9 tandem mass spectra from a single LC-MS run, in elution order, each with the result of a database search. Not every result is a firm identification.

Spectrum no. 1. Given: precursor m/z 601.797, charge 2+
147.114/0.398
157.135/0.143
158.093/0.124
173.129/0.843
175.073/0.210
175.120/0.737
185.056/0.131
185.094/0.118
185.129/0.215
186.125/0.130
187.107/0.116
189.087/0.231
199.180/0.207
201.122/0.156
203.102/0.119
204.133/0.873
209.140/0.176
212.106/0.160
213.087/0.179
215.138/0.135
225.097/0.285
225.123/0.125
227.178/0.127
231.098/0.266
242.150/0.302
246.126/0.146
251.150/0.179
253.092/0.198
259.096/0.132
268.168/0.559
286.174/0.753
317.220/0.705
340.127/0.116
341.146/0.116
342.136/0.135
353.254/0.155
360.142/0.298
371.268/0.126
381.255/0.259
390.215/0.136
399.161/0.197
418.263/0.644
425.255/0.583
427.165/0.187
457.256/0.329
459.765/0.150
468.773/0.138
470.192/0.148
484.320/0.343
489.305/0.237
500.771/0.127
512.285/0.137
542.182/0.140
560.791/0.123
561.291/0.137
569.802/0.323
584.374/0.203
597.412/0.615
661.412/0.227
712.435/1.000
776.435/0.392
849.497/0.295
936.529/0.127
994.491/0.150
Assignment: DSSHDLM[Oxidation]LLR, 0.80
Precursor neutral mass: 1201.579 Da
Interpreted peaks:
147.114/0.398 (?)
157.135/0.143 (?)
158.093/0.124 (y1-NH3)
173.129/0.843 (?)
175.073/0.210 (a2)
175.120/0.737 (y1)
185.056/0.131 (b2-H2O)
185.094/0.118 (?)
185.129/0.215 (?)
186.125/0.130 (?)
187.107/0.116 (?)
189.087/0.231 (?)
199.180/0.207 (?)
201.122/0.156 (?)
203.102/0.119 (?)
204.133/0.873 (?)
209.140/0.176 (?)
212.106/0.160 (?)
213.087/0.179 (?)
215.138/0.135 (?)
225.097/0.285 (?)
225.123/0.125 (?)
227.178/0.127 (?)
231.098/0.266 (?)
242.150/0.302 (?)
246.126/0.146 (?)
251.150/0.179 (?)
253.092/0.198 (?)
259.096/0.132 (?)
268.168/0.559 (?)
286.174/0.753 (?)
317.220/0.705 (?)
340.127/0.116 (?)
341.146/0.116 (?)
342.136/0.135 (?)
353.254/0.155 (?)
360.142/0.298 (?)
371.268/0.126 (?)
381.255/0.259 (?)
390.215/0.136 (?)
399.161/0.197 (?)
418.263/0.644 (?)
425.255/0.583 (y7-CH4SO++)
427.165/0.187 (b4)
457.256/0.329 (y7++)
459.765/0.150 (?)
468.773/0.138 (y8-CH4SO++)
470.192/0.148 (?)
484.320/0.343 (?)
489.305/0.237 (?)
500.771/0.127 (y8++)
512.285/0.137 (?)
542.182/0.140 (b5)
560.791/0.123 (?)
561.291/0.137 (?)
569.802/0.323 (precursor-CH4SO++)
584.374/0.203 (?)
597.412/0.615 (y5-CH4SO)
661.412/0.227 (y5)
712.435/1.000 (?)
776.435/0.392 (y6)
849.497/0.295 (y7-CH4SO)
936.529/0.127 (y8-CH4SO)
994.491/0.150 (?)

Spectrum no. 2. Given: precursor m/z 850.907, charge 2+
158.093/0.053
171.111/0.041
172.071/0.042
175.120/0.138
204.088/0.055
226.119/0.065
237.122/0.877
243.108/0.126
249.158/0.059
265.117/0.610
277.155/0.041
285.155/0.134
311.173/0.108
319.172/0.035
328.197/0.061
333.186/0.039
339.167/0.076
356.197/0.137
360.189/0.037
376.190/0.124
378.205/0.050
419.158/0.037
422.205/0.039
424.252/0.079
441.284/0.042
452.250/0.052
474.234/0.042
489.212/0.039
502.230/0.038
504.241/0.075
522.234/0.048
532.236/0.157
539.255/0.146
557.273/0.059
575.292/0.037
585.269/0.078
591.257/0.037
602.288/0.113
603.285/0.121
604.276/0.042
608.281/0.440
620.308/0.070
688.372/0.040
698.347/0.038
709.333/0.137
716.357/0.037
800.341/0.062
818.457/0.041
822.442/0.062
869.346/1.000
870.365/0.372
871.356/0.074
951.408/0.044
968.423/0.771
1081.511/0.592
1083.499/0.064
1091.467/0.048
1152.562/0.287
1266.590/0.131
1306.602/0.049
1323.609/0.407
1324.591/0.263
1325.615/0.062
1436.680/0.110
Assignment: no reliable match
Precursor neutral mass: 1699.799 Da

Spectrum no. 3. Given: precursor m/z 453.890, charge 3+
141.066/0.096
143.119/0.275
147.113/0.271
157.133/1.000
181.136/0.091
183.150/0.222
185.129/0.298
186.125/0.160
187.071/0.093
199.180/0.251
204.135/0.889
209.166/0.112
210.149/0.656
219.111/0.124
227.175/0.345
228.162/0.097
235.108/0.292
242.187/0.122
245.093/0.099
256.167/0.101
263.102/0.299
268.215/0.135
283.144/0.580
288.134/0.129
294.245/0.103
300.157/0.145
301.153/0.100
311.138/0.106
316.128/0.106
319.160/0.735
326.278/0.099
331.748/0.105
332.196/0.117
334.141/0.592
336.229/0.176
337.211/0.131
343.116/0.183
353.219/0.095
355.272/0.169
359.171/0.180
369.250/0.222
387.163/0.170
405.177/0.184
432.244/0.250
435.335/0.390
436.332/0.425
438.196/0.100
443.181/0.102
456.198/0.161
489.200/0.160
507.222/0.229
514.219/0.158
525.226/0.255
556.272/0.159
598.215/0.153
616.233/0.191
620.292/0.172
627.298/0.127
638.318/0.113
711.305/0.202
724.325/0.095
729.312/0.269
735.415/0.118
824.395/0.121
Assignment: LADFALLC[Carbamidomethyl]LDGK, carrying an aluminium ion in place of three protons (+23.958 Da) at an undetermined site, 0.90
Precursor neutral mass: 1358.648 Da
Interpreted peaks:
141.066/0.096 (?)
143.119/0.275 (?)
147.113/0.271 (y1)
157.133/1.000 (a2)
181.136/0.091 (?)
183.150/0.222 (?)
185.129/0.298 (b2)
186.125/0.160 (y2-H2O)
187.071/0.093 (?)
199.180/0.251 (?)
204.135/0.889 (y2)
209.166/0.112 (?)
210.149/0.656 (?)
219.111/0.124 (?)
227.175/0.345 (?)
228.162/0.097 (?)
235.108/0.292 (?)
242.187/0.122 (?)
245.093/0.099 (?)
256.167/0.101 (?)
263.102/0.299 (?)
268.215/0.135 (?)
283.144/0.580 (?)
288.134/0.129 (?)
294.245/0.103 (?)
300.157/0.145 (b3)
301.153/0.100 (?)
311.138/0.106 (?)
316.128/0.106 (?)
319.160/0.735 (?)
326.278/0.099 (?)
331.748/0.105 (?)
332.196/0.117 (int FAL)
334.141/0.592 (int ADF)
336.229/0.176 (?)
337.211/0.131 (?)
343.116/0.183 (y3)
353.219/0.095 (?)
355.272/0.169 (?)
359.171/0.180 (?)
369.250/0.222 (?)
387.163/0.170 (?)
405.177/0.184 (int ADFA)
432.244/0.250 (?)
435.335/0.390 (?)
436.332/0.425 (?)
438.196/0.100 (y4-H2O)
443.181/0.102 (?)
456.198/0.161 (y4)
489.200/0.160 (?)
507.222/0.229 (?)
514.219/0.158 (?)
525.226/0.255 (?)
556.272/0.159 (?)
598.215/0.153 (y5-H2O)
616.233/0.191 (y5)
620.292/0.172 (?)
627.298/0.127 (?)
638.318/0.113 (?)
711.305/0.202 (y6-H2O)
724.325/0.095 (?)
729.312/0.269 (y6)
735.415/0.118 (?)
824.395/0.121 (y7-H2O)

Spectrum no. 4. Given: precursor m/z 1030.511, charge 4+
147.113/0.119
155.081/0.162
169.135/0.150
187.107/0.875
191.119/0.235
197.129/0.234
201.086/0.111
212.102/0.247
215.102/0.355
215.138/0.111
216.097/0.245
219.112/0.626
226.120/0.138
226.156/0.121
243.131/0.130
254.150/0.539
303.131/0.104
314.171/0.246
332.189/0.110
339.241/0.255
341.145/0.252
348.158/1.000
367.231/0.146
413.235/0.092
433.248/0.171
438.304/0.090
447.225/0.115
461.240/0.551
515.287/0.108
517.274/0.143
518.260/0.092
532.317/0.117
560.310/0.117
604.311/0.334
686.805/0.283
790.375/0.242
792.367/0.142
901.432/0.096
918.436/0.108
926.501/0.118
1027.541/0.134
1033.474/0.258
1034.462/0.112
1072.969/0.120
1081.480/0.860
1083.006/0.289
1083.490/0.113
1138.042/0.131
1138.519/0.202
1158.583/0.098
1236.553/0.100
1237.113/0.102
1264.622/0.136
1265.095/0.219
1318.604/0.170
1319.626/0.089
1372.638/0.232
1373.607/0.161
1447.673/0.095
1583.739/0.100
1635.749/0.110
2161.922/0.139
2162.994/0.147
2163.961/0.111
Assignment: DVSQSSISFQIEKLVEGKSQIQTPNPNQDQWSGQNAK with an M+3 precursor, 0.45; or DVSQ[Deamidated]SSISFQIEKLVEGKSQIQTPNPNQDQWSGQNAK with an M+2 precursor, 0.10; or DVSQSSISFQIEKLVEGKSQIQ[Deamidated]TPNPNQDQWSGQNAK with an M+2 precursor, 0.10; or DVSQSSISFQ[Deamidated]IEKLVEGKSQIQTPNPNQDQWSGQNAK with an M+2 precursor, 0.10
Deamidation and a 13C precursor both add about 1 Da.
Precursor neutral mass: 4118.015 Da (M+3 peak)
Interpreted peaks for the leading candidate:
147.113/0.119 (y1)
155.081/0.162 (?)
169.135/0.150 (?)
187.107/0.875 (a2)
191.119/0.235 (?)
197.129/0.234 (?)
201.086/0.111 (?)
212.102/0.247 (?)
215.102/0.355 (b2)
215.138/0.111 (?)
216.097/0.245 (?)
219.112/0.626 (?)
226.120/0.138 (?)
226.156/0.121 (?)
243.131/0.130 (?)
254.150/0.539 (?)
303.131/0.104 (int SQS)
314.171/0.246 (?)
332.189/0.110 (y3)
339.241/0.255 (?)
341.145/0.252 (?)
348.158/1.000 (?)
367.231/0.146 (?)
413.235/0.092 (?)
433.248/0.171 (?)
438.304/0.090 (?)
447.225/0.115 (?)
461.240/0.551 (?)
515.287/0.108 (?)
517.274/0.143 (y5)
518.260/0.092 (int FQIE)
532.317/0.117 (?)
560.310/0.117 (?)
604.311/0.334 (y6)
686.805/0.283 (y12++)
790.375/0.242 (y7)
792.367/0.142 (y14++)
901.432/0.096 (y8-NH3)
918.436/0.108 (y8)
926.501/0.118 (?)
1027.541/0.134 (?)
1033.474/0.258 (y9)
1034.462/0.112 (?)
1072.969/0.120 (?)
1081.480/0.860 (?)
1083.006/0.289 (?)
1083.490/0.113 (?)
1138.042/0.131 (?)
1138.519/0.202 (?)
1158.583/0.098 (?)
1236.553/0.100 (?)
1237.113/0.102 (?)
1264.622/0.136 (?)
1265.095/0.219 (?)
1318.604/0.170 (?)
1319.626/0.089 (?)
1372.638/0.232 (y12)
1373.607/0.161 (?)
1447.673/0.095 (?)
1583.739/0.100 (y14)
1635.749/0.110 (?)
2161.922/0.139 (?)
2162.994/0.147 (?)
2163.961/0.111 (?)

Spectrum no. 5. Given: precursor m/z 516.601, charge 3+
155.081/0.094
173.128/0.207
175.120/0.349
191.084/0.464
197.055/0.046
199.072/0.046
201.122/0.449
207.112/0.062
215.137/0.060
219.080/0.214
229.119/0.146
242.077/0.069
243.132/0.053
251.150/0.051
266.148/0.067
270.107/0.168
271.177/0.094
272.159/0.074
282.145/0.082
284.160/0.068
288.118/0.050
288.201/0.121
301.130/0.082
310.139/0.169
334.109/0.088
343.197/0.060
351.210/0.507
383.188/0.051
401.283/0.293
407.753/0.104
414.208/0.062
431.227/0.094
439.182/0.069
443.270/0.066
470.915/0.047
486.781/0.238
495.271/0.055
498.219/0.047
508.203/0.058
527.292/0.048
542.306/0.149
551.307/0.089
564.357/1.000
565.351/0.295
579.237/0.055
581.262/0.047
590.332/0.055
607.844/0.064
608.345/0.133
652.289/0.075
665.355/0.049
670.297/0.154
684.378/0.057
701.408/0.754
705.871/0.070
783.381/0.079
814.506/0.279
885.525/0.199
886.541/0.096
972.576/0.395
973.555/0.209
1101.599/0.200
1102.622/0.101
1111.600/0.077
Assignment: M[Oxidation]ADLESALHYILR, 0.99
Monoisotopic mass: 1546.7814 Da | Bonds covered: 11 of 12 | Precursor neutral mass: 1546.781 Da
Interpreted peaks:
155.081/0.094 (b2-CH4SO)
173.128/0.207 (?)
175.120/0.349 (y1)
191.084/0.464 (a2)
197.055/0.046 (?)
199.072/0.046 (?)
201.122/0.449 (int DL-CO)
207.112/0.062 (?)
215.137/0.060 (int LE-CO)
219.080/0.214 (b2)
229.119/0.146 (int DL)
242.077/0.069 (?)
243.132/0.053 (int LE)
251.150/0.051 (int LH)
266.148/0.067 (?)
270.107/0.168 (b3-CH4SO)
271.177/0.094 (y2-NH3)
272.159/0.074 (int SAL)
282.145/0.082 (?)
284.160/0.068 (?)
288.118/0.050 (int ESA)
288.201/0.121 (y2)
301.130/0.082 (int HY)
310.139/0.169 (?)
334.109/0.088 (b3)
343.197/0.060 (?)
351.210/0.507 (y5++)
383.188/0.051 (?)
401.283/0.293 (y3)
407.753/0.104 (y6++)
414.208/0.062 (?)
431.227/0.094 (?)
439.182/0.069 (?)
443.270/0.066 (y7++)
470.915/0.047 (?)
486.781/0.238 (y8++)
495.271/0.055 (precursor-CH4SO+++)
498.219/0.047 (?)
508.203/0.058 (?)
527.292/0.048 (?)
542.306/0.149 (y9-H2O++)
551.307/0.089 (y9++)
564.357/1.000 (y4)
565.351/0.295 (?)
579.237/0.055 (?)
581.262/0.047 (?)
590.332/0.055 (?)
607.844/0.064 (y10++)
608.345/0.133 (?)
652.289/0.075 (?)
665.355/0.049 (y11++)
670.297/0.154 (?)
684.378/0.057 (y5-NH3)
701.408/0.754 (y5)
705.871/0.070 (?)
783.381/0.079 (?)
814.506/0.279 (y6)
885.525/0.199 (y7)
886.541/0.096 (?)
972.576/0.395 (y8)
973.555/0.209 (?)
1101.599/0.200 (y9)
1102.622/0.101 (?)
1111.600/0.077 (?)

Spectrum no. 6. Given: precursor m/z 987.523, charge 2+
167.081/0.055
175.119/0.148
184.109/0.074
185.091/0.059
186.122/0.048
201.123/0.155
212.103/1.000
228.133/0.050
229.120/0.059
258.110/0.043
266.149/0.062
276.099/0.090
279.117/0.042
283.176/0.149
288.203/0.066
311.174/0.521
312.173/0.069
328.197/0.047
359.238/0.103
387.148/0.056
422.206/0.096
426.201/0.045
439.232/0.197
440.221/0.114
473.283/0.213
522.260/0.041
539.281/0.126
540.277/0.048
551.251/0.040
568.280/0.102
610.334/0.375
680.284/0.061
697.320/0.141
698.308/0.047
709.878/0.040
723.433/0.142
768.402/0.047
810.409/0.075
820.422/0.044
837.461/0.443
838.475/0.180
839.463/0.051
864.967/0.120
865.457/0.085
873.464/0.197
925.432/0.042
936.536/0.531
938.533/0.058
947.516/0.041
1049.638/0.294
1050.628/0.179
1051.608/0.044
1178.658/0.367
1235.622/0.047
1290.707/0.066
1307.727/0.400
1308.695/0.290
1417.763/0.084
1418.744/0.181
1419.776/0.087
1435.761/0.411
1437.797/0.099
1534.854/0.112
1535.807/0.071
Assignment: DLPNVQEEIVNIHNALR, 0.99
Monoisotopic mass: 1973.0330 Da | Bonds covered: 14 of 16 | Precursor neutral mass: 1973.031 Da
Interpreted peaks:
167.081/0.055 (?)
175.119/0.148 (y1)
184.109/0.074 (int PN-CO)
185.091/0.059 (?)
186.122/0.048 (?)
201.123/0.155 (a2)
212.103/1.000 (int PN)
228.133/0.050 (int VQ)
229.120/0.059 (b2)
258.110/0.043 (int QE)
266.149/0.062 (?)
276.099/0.090 (?)
279.117/0.042 (?)
283.176/0.149 (?)
288.203/0.066 (y2)
311.174/0.521 (?)
312.173/0.069 (?)
328.197/0.047 (?)
359.238/0.103 (y3)
387.148/0.056 (int QEE)
422.206/0.096 (b4-H2O)
426.201/0.045 (?)
439.232/0.197 (int PNVQ)
440.221/0.114 (b4)
473.283/0.213 (y4)
522.260/0.041 (b5-NH3)
539.281/0.126 (b5)
540.277/0.048 (?)
551.251/0.040 (?)
568.280/0.102 (?)
610.334/0.375 (y5)
680.284/0.061 (?)
697.320/0.141 (?)
698.308/0.047 (?)
709.878/0.040 (y12-NH3++)
723.433/0.142 (y6)
768.402/0.047 (?)
810.409/0.075 (?)
820.422/0.044 (?)
837.461/0.443 (y7)
838.475/0.180 (?)
839.463/0.051 (?)
864.967/0.120 (y15-NH3++)
865.457/0.085 (?)
873.464/0.197 (y15++)
925.432/0.042 (b8)
936.536/0.531 (y8)
938.533/0.058 (?)
947.516/0.041 (?)
1049.638/0.294 (y9)
1050.628/0.179 (?)
1051.608/0.044 (?)
1178.658/0.367 (y10)
1235.622/0.047 (?)
1290.707/0.066 (?)
1307.727/0.400 (y11)
1308.695/0.290 (?)
1417.763/0.084 (y12-H2O)
1418.744/0.181 (y12-NH3)
1419.776/0.087 (?)
1435.761/0.411 (y12)
1437.797/0.099 (?)
1534.854/0.112 (y13)
1535.807/0.071 (?)

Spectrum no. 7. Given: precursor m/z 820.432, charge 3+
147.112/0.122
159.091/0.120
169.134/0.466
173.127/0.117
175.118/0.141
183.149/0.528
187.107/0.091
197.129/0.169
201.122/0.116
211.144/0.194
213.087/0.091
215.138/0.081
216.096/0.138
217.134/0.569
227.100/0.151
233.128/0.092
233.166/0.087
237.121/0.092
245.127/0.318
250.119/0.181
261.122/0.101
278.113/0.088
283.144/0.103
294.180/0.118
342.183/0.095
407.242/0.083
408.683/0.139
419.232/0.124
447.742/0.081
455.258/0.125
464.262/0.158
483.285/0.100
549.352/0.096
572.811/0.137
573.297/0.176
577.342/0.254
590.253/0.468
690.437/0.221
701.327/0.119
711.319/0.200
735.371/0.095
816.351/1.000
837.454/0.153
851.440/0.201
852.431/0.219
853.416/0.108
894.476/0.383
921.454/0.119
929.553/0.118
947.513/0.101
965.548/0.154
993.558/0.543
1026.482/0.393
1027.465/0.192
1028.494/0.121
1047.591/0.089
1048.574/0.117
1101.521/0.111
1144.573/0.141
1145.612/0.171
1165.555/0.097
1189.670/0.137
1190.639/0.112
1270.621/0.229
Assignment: unassigned
Precursor neutral mass: 2458.274 Da

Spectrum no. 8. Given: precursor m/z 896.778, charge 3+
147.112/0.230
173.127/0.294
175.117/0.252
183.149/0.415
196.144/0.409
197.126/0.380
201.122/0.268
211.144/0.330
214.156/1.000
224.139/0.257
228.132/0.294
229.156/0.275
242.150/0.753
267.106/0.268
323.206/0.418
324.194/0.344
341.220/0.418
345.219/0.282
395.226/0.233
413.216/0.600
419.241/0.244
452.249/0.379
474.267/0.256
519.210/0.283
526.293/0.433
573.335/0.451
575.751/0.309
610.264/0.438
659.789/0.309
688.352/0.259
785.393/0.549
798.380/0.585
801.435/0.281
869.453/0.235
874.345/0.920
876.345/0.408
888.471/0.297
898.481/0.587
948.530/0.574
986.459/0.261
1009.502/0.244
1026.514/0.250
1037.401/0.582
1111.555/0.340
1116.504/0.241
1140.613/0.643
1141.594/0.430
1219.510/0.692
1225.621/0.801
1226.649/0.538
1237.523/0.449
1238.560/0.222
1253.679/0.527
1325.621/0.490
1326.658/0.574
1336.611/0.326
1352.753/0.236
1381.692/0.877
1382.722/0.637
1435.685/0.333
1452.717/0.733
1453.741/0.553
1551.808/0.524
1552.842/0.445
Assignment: RMPC[Carbamidomethyl]AED[Methyl]YLSVVLNQLC[Carbamidomethyl]VLHEK, 0.35; or RMPC[Carbamidomethyl]AE[Methyl]DYLSVVLNQLC[Carbamidomethyl]VLHEK, 0.35; or R[Methyl]MPC[Carbamidomethyl]AEDYLSVVLNQLC[Carbamidomethyl]VLHEK, 0.20
Same sequence; the site is what is uncertain.
Precursor neutral mass: 2687.312 Da
Interpreted peaks for the leading candidate:
147.112/0.230 (y1)
173.127/0.294 (?)
175.117/0.252 (?)
183.149/0.415 (?)
196.144/0.409 (?)
197.126/0.380 (?)
201.122/0.268 (?)
211.144/0.330 (?)
214.156/1.000 (?)
224.139/0.257 (?)
228.132/0.294 (?)
229.156/0.275 (?)
242.150/0.753 (?)
267.106/0.268 (?)
323.206/0.418 (?)
324.194/0.344 (?)
341.220/0.418 (?)
345.219/0.282 (?)
395.226/0.233 (?)
413.216/0.600 (y3)
419.241/0.244 (?)
452.249/0.379 (?)
474.267/0.256 (?)
519.210/0.283 (b8++)
526.293/0.433 (y4)
573.335/0.451 (?)
575.751/0.309 (b9++)
610.264/0.438 (b10-H2O++)
659.789/0.309 (b11-H2O++)
688.352/0.259 (?)
785.393/0.549 (y6)
798.380/0.585 (?)
801.435/0.281 (?)
869.453/0.235 (?)
874.345/0.920 (b7)
876.345/0.408 (?)
888.471/0.297 (?)
898.481/0.587 (y7)
948.530/0.574 (?)
986.459/0.261 (?)
1009.502/0.244 (y8-NH3)
1026.514/0.250 (?)
1037.401/0.582 (b8)
1111.555/0.340 (?)
1116.504/0.241 (?)
1140.613/0.643 (?)
1141.594/0.430 (?)
1219.510/0.692 (b10-H2O)
1225.621/0.801 (?)
1226.649/0.538 (?)
1237.523/0.449 (b10)
1238.560/0.222 (?)
1253.679/0.527 (y10)
1325.621/0.490 (?)
1326.658/0.574 (?)
1336.611/0.326 (b11)
1352.753/0.236 (y11)
1381.692/0.877 (?)
1382.722/0.637 (?)
1435.685/0.333 (b12)
1452.717/0.733 (?)
1453.741/0.553 (?)
1551.808/0.524 (?)
1552.842/0.445 (?)

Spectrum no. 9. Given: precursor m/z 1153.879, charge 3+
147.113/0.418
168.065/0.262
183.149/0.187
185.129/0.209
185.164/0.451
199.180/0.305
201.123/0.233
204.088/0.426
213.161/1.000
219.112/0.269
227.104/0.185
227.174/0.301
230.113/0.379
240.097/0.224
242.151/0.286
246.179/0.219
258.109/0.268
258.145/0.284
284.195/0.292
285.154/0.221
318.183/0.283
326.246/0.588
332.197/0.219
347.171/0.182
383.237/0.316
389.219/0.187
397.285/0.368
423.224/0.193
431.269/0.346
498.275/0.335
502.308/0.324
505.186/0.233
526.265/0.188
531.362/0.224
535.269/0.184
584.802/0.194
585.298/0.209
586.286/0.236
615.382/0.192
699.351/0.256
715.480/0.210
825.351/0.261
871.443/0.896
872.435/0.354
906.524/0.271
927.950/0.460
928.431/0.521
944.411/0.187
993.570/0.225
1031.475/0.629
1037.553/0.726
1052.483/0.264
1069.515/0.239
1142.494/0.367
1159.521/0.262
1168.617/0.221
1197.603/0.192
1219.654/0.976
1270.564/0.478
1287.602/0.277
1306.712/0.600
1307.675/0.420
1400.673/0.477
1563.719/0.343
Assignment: TQYM[Oxidation]DGINIDIEQEVN[Deamidated]C[Carbamidomethyl]LSPEYDALTALVK, 0.45; or TQYM[Oxidation]DGINIDIEQEVNC[Carbamidomethyl]LSPEYDALTALVK with an M+1 precursor, 0.30; or TQYM[Oxidation]DGINIDIEQ[Deamidated]EVNC[Carbamidomethyl]LSPEYDALTALVK, 0.10
Deamidation and a 13C precursor both add about 1 Da.
Precursor neutral mass: 3458.615 Da
Interpreted peaks for the leading candidate:
147.113/0.418 (y1)
168.065/0.262 (?)
183.149/0.187 (?)
185.129/0.209 (?)
185.164/0.451 (?)
199.180/0.305 (?)
201.123/0.233 (?)
204.088/0.426 (?)
213.161/1.000 (?)
219.112/0.269 (?)
227.104/0.185 (?)
227.174/0.301 (?)
230.113/0.379 (b2)
240.097/0.224 (?)
242.151/0.286 (?)
246.179/0.219 (y2)
258.109/0.268 (?)
258.145/0.284 (?)
284.195/0.292 (?)
285.154/0.221 (?)
318.183/0.283 (?)
326.246/0.588 (?)
332.197/0.219 (?)
347.171/0.182 (?)
383.237/0.316 (?)
389.219/0.187 (?)
397.285/0.368 (?)
423.224/0.193 (?)
431.269/0.346 (?)
498.275/0.335 (?)
502.308/0.324 (?)
505.186/0.233 (?)
526.265/0.188 (?)
531.362/0.224 (y5)
535.269/0.184 (?)
584.802/0.194 (?)
585.298/0.209 (?)
586.286/0.236 (?)
615.382/0.192 (?)
699.351/0.256 (?)
715.480/0.210 (y7)
825.351/0.261 (b7)
871.443/0.896 (?)
872.435/0.354 (?)
906.524/0.271 (?)
927.950/0.460 (?)
928.431/0.521 (?)
944.411/0.187 (?)
993.570/0.225 (y9)
1031.475/0.629 (?)
1037.553/0.726 (?)
1052.483/0.264 (b9)
1069.515/0.239 (?)
1142.494/0.367 (?)
1159.521/0.262 (?)
1168.617/0.221 (?)
1197.603/0.192 (?)
1219.654/0.976 (y11)
1270.564/0.478 (?)
1287.602/0.277 (?)
1306.712/0.600 (y12)
1307.675/0.420 (?)
1400.673/0.477 (?)
1563.719/0.343 (?)

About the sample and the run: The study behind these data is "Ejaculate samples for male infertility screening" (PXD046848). The material is from Homo sapiens. The study compares the proteome of whole ejaculate with the proteomes of seminal plasma and spermatozoa separated from the same ejaculate. The aim is to judge whether ejaculate can serve as a simple specimen for protein markers of male fertility. Semen came from three healthy normozoospermic fertile donors; each fraction was measured by label-free shotgun proteomics with technical replicate injections. Conditions of this sample: material: seminal plasma; clinical group: healthy normozoospermic fertile. Proteins were cut into peptides with trypsin. Instrument used: Q Exactive HF.